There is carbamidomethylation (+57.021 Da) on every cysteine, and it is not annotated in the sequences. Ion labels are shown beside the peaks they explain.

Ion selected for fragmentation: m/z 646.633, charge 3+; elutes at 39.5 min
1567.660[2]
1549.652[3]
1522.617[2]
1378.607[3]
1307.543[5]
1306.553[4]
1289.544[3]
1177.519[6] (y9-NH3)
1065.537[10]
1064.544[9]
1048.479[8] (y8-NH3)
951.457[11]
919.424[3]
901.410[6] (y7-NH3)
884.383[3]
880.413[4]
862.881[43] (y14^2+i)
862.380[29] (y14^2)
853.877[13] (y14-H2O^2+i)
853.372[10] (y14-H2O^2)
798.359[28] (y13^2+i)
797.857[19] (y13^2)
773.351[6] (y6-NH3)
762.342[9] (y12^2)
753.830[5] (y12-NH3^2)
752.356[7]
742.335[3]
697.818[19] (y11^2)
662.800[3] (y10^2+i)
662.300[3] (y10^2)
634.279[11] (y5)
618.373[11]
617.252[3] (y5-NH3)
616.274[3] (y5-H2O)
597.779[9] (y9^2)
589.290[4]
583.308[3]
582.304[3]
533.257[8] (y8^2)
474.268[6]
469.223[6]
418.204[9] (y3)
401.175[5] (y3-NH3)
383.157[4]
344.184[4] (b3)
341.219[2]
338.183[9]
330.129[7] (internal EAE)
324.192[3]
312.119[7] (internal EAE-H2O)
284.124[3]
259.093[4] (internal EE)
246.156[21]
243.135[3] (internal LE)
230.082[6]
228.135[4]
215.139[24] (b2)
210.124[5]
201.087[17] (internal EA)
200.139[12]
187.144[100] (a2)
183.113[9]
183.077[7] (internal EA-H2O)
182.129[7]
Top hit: TLEAEAEEFQRSENER (0.99)
Intensity explained: 69%
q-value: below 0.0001
Protein match: Paraflagellar rod component par4 (LMXM_05_0040, E9AKA8)
Precursor neutral mass: 1936.877 Da
Residues whose order the peaks leave open: T1-L2, F9-R11, S12-E13, N14-R16

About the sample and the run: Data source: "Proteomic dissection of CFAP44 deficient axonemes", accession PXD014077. The sample is from Leishmania mexicana MHOM/GT/2001/U1103. Sample conditions: strain: MHOM/GT/2001/U1103 Cas9 T7; material: flagellar skeletons (axonemes) of promastigotes; genotype: parental (Cas9 T7); extract: detergent- and salt-insoluble flagellar skeleton fraction. Peptides were produced with trypsin as the protease. The measurements used Q Exactive as the mass spectrometer and HCD for fragmentation.